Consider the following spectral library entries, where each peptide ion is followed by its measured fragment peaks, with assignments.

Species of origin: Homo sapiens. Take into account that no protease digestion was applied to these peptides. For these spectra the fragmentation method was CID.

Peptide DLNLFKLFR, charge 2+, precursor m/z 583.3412
* 200.136	2.6
* 201.120	20.4
* 228.131	3.0
* 229.118	7.0 [b2]
* 322.187	22.0 [y2]
* 325.114	1.9
* 325.150	4.2 [b3-H2O]
* 335.121	1.8
* 335.175	3.1
* 343.161	40.4 [b3]
* 375.201	2.0 [internal NLF]
* 387.229	2.1
* 389.206	4.9
* 410.175	3.4
* 411.226	1.9
* 412.261	8.5 [y6++]
* 413.197	2.0
* 413.443	2.0
* 416.314	2.9
* 417.255	2.6
* 428.251	7.6 [a4]
* 433.247	2.0
* 435.272	44.6 [y3]
* 446.773	2.1
* 455.727	3.8
* 456.245	21.0 [b4]
* 460.772	11.1 [y7-NH3++]
* 469.285	63.8 [y7++]
* 490.230	4.2
* 493.639	1.9
* 497.749	2.0
* 498.257	11.5
* 505.082	28.0
* 517.310	9.8 [y8-NH3++]
* 525.287	4.6
* 525.826	86.1 [y8++]
* 530.815	5.3
* 540.278	9.4
* 540.783	29.8
* 540.926	1.8
* 543.823	4.1
* 548.305	3.0
* 554.301	2.0
* 557.303	3.6
* 558.292	7.4
* 563.368	48.6 [y4]
* 565.818	4.4
* 571.833	4.9
* 572.079	3.2
* 574.339	15.6 [prec-H2O++]
* 574.829	38.5 [prec-NH3++]
* 603.312	3.8 [b5]
* 611.222	2.0
* 684.306	2.0
* 693.401	3.0 [y5-NH3]
* 702.211	4.5
* 710.435	100.0 [y5]
* 744.160	2.1
* 823.519	33.7 [y6]
* 827.470	2.0 [b7-NH3]
* 844.499	8.9 [b7]
* 920.529	9.0 [y7-NH3]
* 937.561	27.7 [y7]
* 991.559	6.6 [b8]
Match probability: 0.99

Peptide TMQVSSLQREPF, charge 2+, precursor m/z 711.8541
* 263.139	21.6 [y2]
* 361.155	3.6 [b3]
* 460.222	5.5 [b4]
* 465.227	3.6
* 520.763	5.9
* 545.354	6.0
* 548.282	15.2 [y4]
* 576.298	7.5
* 586.797	4.7
* 590.413	5.6
* 595.810	6.4 [y10++]
* 598.198	4.4
* 617.384	7.2
* 617.887	11.9
* 625.882	6.8
* 626.318	9.0
* 626.388	7.9
* 629.313	3.6 [b11++]
* 630.219	9.3
* 633.744	6.2
* 636.320	4.8
* 636.823	6.4
* 644.832	6.1
* 647.336	4.8
* 659.389	8.4
* 659.893	23.9
* 660.420	22.6
* 665.417	6.2
* 667.848	5.5
* 668.336	21.6
* 668.839	56.1
* 673.905	5.5
* 674.429	19.3
* 676.343	15.2 [y5]
* 679.838	5.1
* 680.370	11.4
* 681.425	3.6
* 683.294	6.5
* 687.877	6.3
* 688.932	8.0
* 689.414	9.2
* 693.288	21.9
* 693.412	22.4
* 694.271	6.7
* 694.396	25.6
* 697.357	5.8
* 697.926	3.6
* 701.350	6.1
* 701.895	53.6
* 702.409	86.9
* 702.849	53.1 [prec-H2O++]
* 702.927	100.0
* 703.450	68.4
* 729.357	5.2 [b7-H2O]
* 789.422	6.0 [y6]
* 810.265	3.6
* 857.406	4.9
* 875.427	5.9 [b8]
* 876.450	5.9 [y7]
* 945.452	5.3
* 963.489	17.6 [y8]
* 1031.522	10.6 [b9]
* 1062.555	7.5 [y9]
* 1160.573	45.0 [b10]
Match probability: 0.99